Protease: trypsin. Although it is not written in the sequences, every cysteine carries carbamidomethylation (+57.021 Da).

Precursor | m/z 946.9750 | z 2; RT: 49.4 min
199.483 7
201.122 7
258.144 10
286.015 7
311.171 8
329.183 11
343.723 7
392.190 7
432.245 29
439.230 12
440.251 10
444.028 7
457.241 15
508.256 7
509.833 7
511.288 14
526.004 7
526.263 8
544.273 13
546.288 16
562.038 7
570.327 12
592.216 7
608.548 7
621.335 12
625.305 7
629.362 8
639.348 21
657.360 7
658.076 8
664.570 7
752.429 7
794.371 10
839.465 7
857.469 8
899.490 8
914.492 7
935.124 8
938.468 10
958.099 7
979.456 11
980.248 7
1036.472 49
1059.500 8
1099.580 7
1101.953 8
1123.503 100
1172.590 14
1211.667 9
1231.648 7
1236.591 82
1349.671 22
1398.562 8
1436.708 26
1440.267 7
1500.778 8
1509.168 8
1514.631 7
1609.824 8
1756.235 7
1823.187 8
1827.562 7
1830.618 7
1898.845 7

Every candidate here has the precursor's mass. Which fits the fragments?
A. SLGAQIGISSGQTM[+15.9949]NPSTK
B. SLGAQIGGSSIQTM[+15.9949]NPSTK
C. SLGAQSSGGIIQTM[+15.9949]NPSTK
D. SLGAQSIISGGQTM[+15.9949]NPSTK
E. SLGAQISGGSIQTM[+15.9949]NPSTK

D, that is, SLGAQSIISGGQTM[+15.9949]NPSTK.

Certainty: 99%
Fragment assignments: {"201.122": "b2", "258.144": "b3", "311.171": "b4-18", "329.183": "b4", "432.245": "y4", "439.230": "b5-18", "457.241": "b5", "526.263": "b6-18", "544.273": "b6", "546.288": "y5", "629.362": "a7", "639.348": "b7-18", "657.360": "b7", "752.429": "b8-18", "794.371": "y7", "839.465": "b9-18", "857.469": "b9", "914.492": "b10", "938.468": "prec-17^2", "979.456": "y9", "1036.472": "y10", "1059.500": "y11-64", "1099.580": "b12", "1123.503": "y11", "1172.590": "y12-64", "1236.591": "y12", "1349.671": "y13", "1436.708": "y14"}